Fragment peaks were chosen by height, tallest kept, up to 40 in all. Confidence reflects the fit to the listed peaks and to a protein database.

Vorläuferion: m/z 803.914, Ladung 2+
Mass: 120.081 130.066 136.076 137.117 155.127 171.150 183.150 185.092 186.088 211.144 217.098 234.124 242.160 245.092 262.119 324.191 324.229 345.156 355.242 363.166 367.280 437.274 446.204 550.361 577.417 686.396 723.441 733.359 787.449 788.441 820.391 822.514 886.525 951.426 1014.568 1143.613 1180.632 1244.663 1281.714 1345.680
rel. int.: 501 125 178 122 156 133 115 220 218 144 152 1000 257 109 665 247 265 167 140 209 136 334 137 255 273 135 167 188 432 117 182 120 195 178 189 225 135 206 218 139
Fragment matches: 155.127 [y1], 242.160 [y2], 355.242 [y3], 686.396 [y6], 787.449 [y7], 886.525 [y8], 1014.568 [y9], 1143.613 [y10], 1244.663 [y11], 262.119 [b2], 363.166 [b3], 820.391 [b7], 137.117 [y1-H2O], 822.514 [y8-CH4SO], 1281.714 [y12-CH4SO], 245.092 [b2-NH3], 345.156 [b3-H2O], 446.204 [b4-H2O], 234.124 [a2], 120.081 [imm. F]
Possible identities:
- NFTTEQVTAM(ox)LLSK(+8) - 99%
Molecular formula: C63[13C]6H115N15[15N]2O24S; Theoretical neutral mass: 1605.8164 Da; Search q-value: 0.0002; Protein: Heat shock 70 kDa protein 4 (HSPA4, P34932); Protein's organism: Homo sapiens

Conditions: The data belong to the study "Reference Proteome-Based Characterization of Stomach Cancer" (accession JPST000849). The sample material stems from Homo sapiens. Conditions of this sample: strain: SNU-1; material: cells; health: stomach cancer; fraction: fraction 7. Enzyme used for proteolysis: trypsin. Which instrument and fragmentation? Q Exactive and HCD.